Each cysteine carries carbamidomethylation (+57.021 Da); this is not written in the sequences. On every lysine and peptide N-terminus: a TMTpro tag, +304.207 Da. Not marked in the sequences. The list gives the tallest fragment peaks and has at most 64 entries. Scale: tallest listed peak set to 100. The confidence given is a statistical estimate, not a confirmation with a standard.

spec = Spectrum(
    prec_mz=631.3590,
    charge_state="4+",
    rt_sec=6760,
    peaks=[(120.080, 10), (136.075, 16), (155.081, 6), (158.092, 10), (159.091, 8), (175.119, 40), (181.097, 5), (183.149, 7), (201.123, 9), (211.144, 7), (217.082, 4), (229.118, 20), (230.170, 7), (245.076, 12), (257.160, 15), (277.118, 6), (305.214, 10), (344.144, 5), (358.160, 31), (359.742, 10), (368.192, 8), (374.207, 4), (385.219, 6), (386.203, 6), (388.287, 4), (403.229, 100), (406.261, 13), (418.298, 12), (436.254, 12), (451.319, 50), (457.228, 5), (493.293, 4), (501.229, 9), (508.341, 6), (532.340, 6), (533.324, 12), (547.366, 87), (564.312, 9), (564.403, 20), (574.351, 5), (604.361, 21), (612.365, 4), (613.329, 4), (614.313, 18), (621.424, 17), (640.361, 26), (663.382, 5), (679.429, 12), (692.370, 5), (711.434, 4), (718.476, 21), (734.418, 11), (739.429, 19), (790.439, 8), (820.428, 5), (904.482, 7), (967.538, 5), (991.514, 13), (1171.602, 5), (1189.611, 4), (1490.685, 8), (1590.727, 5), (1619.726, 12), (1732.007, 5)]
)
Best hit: IN(deam)AWNSPTLPIYEPGLK
Confidence in the match: confident
Elemental formula: C106[13C]14H186N22[15N]4O32 | Calculated monoisotopic mass: 2521.4078 Da | Share of listed intensity explained: 28% | Cleavages seen: 11 of 16 | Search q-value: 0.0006 | Protein: UDP-glucose 6-dehydrogenase (Ugdh, O70475) | Position in protein: 42-58 | Organism: Mus musculus | Precursor neutral mass: 2521.407 Da | Stretches of unproven order: P7-T8, L9-E13
Explained peaks:
136.08	Y immonium
159.09	W immonium
305.21	intact tag
359.74	y(4)^2
374.21	int(PIY)
418.30	b(1)
451.32	y(1)
533.32	b(2)
564.40	y(2)
604.36	b(3)
621.42	y(3)
718.48	y(4)
790.44	b(4)
904.48	b(5)
991.51	b(6)
1171.60	b(8)-H2O
1189.61	b(8)

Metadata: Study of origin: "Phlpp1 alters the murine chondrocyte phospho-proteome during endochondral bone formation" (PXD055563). The sample was prepared from Mus musculus. Sample details: material: chondrocytes; extract: total protein (unenriched); fraction: 11. Enzyme used for proteolysis: trypsin. Instrument | Orbitrap Fusion Lumos.